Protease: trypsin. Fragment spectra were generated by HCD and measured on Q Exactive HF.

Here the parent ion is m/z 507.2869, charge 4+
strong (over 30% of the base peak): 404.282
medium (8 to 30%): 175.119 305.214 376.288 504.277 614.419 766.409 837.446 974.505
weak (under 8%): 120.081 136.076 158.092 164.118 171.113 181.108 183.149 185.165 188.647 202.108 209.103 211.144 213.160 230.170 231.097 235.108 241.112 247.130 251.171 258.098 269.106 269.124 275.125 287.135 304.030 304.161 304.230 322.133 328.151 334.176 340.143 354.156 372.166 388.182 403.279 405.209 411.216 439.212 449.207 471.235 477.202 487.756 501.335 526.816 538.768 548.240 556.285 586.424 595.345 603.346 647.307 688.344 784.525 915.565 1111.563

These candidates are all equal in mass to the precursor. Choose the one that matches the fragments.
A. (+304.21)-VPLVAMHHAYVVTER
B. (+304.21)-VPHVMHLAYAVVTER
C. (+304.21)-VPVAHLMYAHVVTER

Candidate A.

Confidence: 0.99
Identified fragments: 136.08 Imm-Y, 158.09 y1-NH3, 171.11 int(VA), 175.12 y1, 181.11 int(HA-CO), 183.15 int(PL-CO), 185.17 int(LV-CO), 209.10 int(HA), 211.14 int(PL), 213.16 int(LV), 231.10 int(TE), 235.11 int(AY), 241.11 int(MH-CO), 247.13 int(HH-CO), 269.11 int(MH), 275.13 int(HH), 287.14 y2-NH3, 304.16 y2, 305.21 whole tag, 334.18 int(AYV), 340.14 int(AMH), 372.17 int(HAY), 376.29 a1, 388.18 y3-NH3, 404.28 b1, 405.21 y3, 439.21 int(VAMH), 471.24 int(HAYV), 477.20 int(AMHH), 487.76 y8^2+, 501.34 b2, 504.28 y4, 526.82 b7^2+, 556.29 y9^2+, 586.42 a3, 595.35 b8^2+, 603.35 y5, 614.42 b3, 766.41 y6, 784.53 b5, 837.45 y7, 915.57 b6, 974.51 y8, 1111.56 y9